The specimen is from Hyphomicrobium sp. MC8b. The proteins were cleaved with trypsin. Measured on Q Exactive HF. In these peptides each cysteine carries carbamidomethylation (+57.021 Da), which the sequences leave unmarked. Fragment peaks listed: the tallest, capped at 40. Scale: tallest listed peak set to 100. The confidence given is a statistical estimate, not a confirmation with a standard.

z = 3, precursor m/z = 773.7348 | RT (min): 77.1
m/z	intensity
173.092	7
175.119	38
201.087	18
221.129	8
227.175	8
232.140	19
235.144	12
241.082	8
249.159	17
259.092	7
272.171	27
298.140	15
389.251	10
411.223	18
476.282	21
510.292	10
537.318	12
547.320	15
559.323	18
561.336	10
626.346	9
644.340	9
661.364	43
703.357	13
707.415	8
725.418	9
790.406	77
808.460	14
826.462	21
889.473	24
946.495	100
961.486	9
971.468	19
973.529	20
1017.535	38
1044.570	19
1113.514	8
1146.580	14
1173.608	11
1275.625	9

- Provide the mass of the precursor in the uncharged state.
  With 1.00728 as the proton mass, (m/z − 1.00728) × 3 = 2318.183 Da.

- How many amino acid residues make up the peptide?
  It has 22 residues.

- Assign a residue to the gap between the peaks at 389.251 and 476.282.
  They sit 87.031 apart, and that matches serine (S) (residue mass 87.032).

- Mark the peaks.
  175.119  y1
389.251  y3
476.282  y4
547.320  y5
661.364  y6
790.406  y7
889.473  y8
946.495  y9
1017.535  y10
1146.580  y11
1275.625  y12
626.346  b6
725.418  b7
826.462  b8
973.529  b9
1044.570  b10
1173.608  b11
644.340  y6-NH3
707.415  b7-H2O
808.460  b8-H2O
173.092  AE-CO internal
201.087  AE internal
241.082  EE-H2O internal
259.092  EE internal
298.140  PAE internal
411.223  PAEL internal
510.292  PAELV internal

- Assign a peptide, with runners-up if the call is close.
  KSPAELVTFAEEAGVENASTLR, probability 99%

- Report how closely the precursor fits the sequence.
  The m/z should be 773.7324 in theory, so the error is +3.1 ppm.